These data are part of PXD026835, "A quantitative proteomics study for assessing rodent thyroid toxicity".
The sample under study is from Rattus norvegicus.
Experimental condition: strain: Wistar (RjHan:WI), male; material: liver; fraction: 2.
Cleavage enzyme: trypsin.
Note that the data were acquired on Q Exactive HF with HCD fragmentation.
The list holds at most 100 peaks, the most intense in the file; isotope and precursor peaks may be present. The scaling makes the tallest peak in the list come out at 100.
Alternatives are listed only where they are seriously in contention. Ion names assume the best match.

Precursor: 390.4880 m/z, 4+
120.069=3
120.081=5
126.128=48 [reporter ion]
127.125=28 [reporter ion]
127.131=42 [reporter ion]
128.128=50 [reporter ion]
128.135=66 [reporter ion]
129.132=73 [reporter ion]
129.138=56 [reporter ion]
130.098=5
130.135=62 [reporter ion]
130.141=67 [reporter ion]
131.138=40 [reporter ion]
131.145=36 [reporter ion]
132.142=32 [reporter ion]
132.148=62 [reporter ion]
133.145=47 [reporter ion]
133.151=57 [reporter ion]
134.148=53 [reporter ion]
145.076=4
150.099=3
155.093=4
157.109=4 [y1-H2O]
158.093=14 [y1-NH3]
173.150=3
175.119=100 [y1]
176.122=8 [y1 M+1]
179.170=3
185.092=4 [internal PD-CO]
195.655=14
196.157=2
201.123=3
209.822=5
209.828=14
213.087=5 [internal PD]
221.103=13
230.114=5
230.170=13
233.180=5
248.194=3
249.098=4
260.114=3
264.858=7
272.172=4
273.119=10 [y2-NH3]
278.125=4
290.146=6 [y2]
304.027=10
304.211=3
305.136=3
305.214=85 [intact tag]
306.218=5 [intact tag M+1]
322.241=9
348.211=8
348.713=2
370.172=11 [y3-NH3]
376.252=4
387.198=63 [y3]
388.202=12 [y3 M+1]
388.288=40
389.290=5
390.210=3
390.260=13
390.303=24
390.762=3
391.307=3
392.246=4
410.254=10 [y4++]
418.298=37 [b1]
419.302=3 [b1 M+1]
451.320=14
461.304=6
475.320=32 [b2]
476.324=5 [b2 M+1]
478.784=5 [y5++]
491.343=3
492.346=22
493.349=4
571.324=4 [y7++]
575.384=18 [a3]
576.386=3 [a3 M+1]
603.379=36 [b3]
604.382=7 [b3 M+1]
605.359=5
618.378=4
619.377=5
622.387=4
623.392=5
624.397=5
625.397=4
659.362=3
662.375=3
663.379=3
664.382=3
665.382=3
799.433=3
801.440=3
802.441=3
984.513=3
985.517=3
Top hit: (+304.21)-IGQHK(+304.21)PDR
Match probability: 99%
PTMs: a TMTpro tag on the N-terminus and a TMTpro tag on K5; Chemical formula: C56[13C]14H117N17[15N]4O18; Error: -0.5 ppm; Bond coverage: 7 of 7; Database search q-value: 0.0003; Protein: Acyl-CoA synthetase short-chain family member 3, mitochondrial (Acss3, A0A0G2K047); Position in protein: 240-247; Protein's organism: Rattus norvegicus; Precursor neutral mass: 1557.923 Da